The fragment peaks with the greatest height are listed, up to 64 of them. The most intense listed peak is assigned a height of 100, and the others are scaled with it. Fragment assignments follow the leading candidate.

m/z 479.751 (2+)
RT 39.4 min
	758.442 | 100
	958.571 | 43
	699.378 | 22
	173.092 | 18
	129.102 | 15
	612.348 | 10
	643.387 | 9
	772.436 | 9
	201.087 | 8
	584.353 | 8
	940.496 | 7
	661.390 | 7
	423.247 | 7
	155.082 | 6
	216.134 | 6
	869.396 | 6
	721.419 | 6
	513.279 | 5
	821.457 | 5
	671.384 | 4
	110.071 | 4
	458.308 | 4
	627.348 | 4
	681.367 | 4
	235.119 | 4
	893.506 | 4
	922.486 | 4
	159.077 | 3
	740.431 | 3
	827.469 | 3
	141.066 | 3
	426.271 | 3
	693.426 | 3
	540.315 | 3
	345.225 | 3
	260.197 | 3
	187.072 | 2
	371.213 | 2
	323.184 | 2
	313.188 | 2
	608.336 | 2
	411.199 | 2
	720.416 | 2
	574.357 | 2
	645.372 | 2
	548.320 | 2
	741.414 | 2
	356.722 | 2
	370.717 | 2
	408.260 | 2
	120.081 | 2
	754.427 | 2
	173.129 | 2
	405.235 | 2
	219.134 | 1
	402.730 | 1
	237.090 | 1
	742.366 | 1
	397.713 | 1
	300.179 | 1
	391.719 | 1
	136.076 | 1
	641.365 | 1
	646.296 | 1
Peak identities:
| m/z | ion |
|---|---|
| 345.225 | y3 +ARV |
| 458.308 | y4 +L |
| 643.387 | y6 +GQ |
| 772.436 | y7 +E |
| 187.072 | b2 +GE |
| 754.427 | y7-H2O |
| 159.077 | a2 |
Best hit: GEEGQLARV
Conf.: 90%
Modifications: none | Chemical formula: C39H67N13O15 | Calculated monoisotopic mass: 957.4880 Da | Intensity explained: 8% | Cleavages seen: 4 of 8 | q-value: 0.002 | Protein match: Sphingosine-1-phosphate phosphatase 1 (SGPP1, Q9BX95) | Protein's organism: Homo sapiens | Precursor neutral mass: 957.487 Da

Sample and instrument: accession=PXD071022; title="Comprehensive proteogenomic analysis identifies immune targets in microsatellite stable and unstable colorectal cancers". Species sampled: Homo sapiens. Conditions of this sample: material: primary tumor tissue (large intestine); clinical group: mucinous adenocarcinoma; extract: HLA class I peptides (W6/32 immunoprecipitation). No digest: the peptides were measured without adding a protease. Instrument: Orbitrap Ascend.